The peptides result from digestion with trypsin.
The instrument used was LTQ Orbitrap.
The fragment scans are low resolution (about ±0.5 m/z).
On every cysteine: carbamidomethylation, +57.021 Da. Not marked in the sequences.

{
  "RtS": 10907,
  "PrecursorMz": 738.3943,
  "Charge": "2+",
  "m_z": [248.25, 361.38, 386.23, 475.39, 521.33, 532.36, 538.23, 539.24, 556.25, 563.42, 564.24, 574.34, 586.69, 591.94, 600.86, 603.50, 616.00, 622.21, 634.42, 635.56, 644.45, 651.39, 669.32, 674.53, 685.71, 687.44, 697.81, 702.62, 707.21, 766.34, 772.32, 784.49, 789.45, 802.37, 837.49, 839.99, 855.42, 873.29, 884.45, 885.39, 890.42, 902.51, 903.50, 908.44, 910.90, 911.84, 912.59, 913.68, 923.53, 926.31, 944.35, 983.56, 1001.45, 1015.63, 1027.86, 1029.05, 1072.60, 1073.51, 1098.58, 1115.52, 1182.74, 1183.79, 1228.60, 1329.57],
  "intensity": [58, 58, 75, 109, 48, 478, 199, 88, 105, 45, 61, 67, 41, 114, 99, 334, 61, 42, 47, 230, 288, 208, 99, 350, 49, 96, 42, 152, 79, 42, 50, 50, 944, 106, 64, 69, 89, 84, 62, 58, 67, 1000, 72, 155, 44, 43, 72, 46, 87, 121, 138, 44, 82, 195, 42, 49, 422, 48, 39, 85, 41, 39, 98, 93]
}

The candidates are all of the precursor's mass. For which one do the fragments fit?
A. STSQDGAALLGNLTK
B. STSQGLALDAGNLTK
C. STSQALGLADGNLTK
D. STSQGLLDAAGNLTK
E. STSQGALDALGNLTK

Answer: D
Matched b and y ion counts: 12 for A, 17 for B, 12 for C, 21 for D and 13 for E.

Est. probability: 99%
Peak annotations: 902.51: y9, 789.45: y8, 532.36: y5, 1072.60: y11, 674.53: y7, 603.50: y6, 644.45: y13^2+, 635.56: y13-H2O^2+, 1015.63: y10, 944.35: b10, 926.31: b10-H2O, 591.94: y12-H2O^2+, 475.39: y4, 802.37: b8, 556.25: b6-H2O, 669.32: b7-H2O, 600.86: y12^2+, 1228.60: b13, 687.44: b7, 1329.57: b14, 855.42: b9-H2O, 1115.52: b12, 873.29: b9, 1001.45: b11, 386.23: b4-H2O, 903.50: y9 iso1, 574.34: b6, 884.45: y9-H2O, 361.38: y3, 772.32: y8-NH3, 784.49: b8-H2O, 1073.51: y11 iso1, 983.56: b11-H2O, 1182.74: y12-H2O, 1098.58: b12-NH3